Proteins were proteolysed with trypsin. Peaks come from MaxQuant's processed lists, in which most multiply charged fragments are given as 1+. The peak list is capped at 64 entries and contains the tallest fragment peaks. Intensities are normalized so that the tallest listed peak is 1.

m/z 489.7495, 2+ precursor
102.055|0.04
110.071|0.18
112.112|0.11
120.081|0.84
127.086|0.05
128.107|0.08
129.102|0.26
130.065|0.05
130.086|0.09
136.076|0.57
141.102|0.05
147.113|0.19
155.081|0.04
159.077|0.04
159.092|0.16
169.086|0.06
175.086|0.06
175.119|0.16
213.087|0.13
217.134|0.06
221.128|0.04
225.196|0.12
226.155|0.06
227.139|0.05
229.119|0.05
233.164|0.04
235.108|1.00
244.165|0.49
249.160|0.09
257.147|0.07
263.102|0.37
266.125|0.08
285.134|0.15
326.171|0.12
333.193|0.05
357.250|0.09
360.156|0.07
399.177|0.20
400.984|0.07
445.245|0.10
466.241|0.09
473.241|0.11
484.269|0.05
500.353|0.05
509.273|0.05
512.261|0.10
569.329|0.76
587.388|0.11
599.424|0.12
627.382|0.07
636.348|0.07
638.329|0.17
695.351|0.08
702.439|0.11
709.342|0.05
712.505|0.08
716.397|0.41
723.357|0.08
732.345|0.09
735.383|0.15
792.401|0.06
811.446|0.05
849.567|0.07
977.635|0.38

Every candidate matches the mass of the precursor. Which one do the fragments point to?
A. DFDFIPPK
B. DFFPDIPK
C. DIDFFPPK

Option B.

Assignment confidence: 0.99
Fragment ions: imm F 120.081 | y1-H2O 129.102 | y1-NH3 130.086 | y1 147.113 | PD internal 213.087 | y2-H2O 226.155 | y2-NH3 227.139 | DI internal 229.119 | a2 235.108 | y2 244.165 | b2 263.102 | PDI internal 326.171 | y3 357.250 | FPD internal 360.156 | FPDI internal 473.241 | y5 569.329 | y6 716.397